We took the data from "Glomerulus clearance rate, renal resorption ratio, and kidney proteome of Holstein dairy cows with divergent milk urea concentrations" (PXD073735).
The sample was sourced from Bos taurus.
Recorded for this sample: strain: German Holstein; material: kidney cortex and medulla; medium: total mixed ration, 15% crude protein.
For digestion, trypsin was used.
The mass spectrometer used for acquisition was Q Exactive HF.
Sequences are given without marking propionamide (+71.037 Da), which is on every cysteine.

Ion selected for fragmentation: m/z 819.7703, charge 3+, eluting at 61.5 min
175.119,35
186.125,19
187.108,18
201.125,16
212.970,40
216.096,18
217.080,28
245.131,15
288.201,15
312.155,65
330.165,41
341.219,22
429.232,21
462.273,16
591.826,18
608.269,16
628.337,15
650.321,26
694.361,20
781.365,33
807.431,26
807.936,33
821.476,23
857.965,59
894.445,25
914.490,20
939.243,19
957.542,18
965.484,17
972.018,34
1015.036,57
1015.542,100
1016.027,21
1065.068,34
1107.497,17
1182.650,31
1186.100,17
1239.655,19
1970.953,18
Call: DTLVSNLTLNFGPQHPAAHGVLR
P(correct): 0.99
Modifications: none; Formula: C109H173N33O32; Calculated monoisotopic mass: 2456.2924 Da; Precursor mass error: -1.4 ppm; Explained intensity: 56%; Bonds covered: 10 of 22; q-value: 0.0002; Measured neutral mass: 2456.289 Da; Stretches of unproven order: D1-T2, S5-N6, L9-F11, P13-V21
Peak labels:
175.119  y1
288.201  y2
1182.650  y11
591.826  y11++
1239.655  y12
807.431  y15++
857.965  y16++
914.490  y17++
1015.036  y19++
217.080  b2
330.165  b3
429.232  b4
312.155  b3-H2O
894.445  b17-H2O++
187.108  int VS
807.936  y15++ iso1
1015.542  y19++ iso1